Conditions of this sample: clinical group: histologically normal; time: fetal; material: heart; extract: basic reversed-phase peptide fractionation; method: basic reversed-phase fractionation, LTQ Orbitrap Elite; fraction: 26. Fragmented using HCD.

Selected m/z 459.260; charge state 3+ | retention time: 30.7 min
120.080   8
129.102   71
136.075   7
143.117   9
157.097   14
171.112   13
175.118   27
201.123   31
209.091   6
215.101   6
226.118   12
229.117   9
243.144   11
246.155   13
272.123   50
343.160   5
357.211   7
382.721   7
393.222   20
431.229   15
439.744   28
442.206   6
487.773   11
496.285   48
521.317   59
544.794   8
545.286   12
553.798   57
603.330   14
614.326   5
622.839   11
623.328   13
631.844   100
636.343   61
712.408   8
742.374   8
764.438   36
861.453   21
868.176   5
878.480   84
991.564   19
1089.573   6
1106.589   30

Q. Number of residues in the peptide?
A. 12 amino acid residues.

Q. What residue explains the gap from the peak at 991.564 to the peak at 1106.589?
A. Observed 115.025, residue mass 115.027, matched to aspartate (D).

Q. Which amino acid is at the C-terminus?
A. R, arginine.

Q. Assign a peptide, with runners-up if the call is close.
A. IGVDINKDKFAR - firm

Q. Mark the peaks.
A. 120.080 is Imm-F, 129.102 is internal GV-28, 143.117 is a2, 157.097 is internal GV, 171.112 is b2, 175.118 is y1, 201.123 is internal DI-28, 215.101 is internal VD, 229.117 is internal DI, 243.144 is internal NK, 246.155 is y2, 272.123 is internal GVD, 343.160 is internal DIN, 382.721 is y6^2, 393.222 is y3, 431.229 is y7-17^2, 439.744 is y7^2, 487.773 is y8-17^2, 496.285 is y8^2, 521.317 is y4, 544.794 is y9-18^2, 545.286 is y9-17^2, 553.798 is y9^2, 603.330 is y10^2, 622.839 is y11-18^2, 623.328 is y11-17^2, 631.844 is y11^2, 636.343 is y5, 764.438 is y6, 861.453 is y7-17, 878.480 is y7, 991.564 is y8, 1089.573 is y9-17, 1106.589 is y9

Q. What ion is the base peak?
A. The ion y11^2 accounts for m/z 631.844: the last 11 residues (GVDINKDKFAR), charge 2+.

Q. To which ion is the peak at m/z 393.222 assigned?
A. m/z 393.222 is labelled y3, which refers to the last 3 residues (FAR), charge 1+.

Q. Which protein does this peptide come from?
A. Alcohol dehydrogenase class-3 (ADH5, P11766), residues 220 to 231.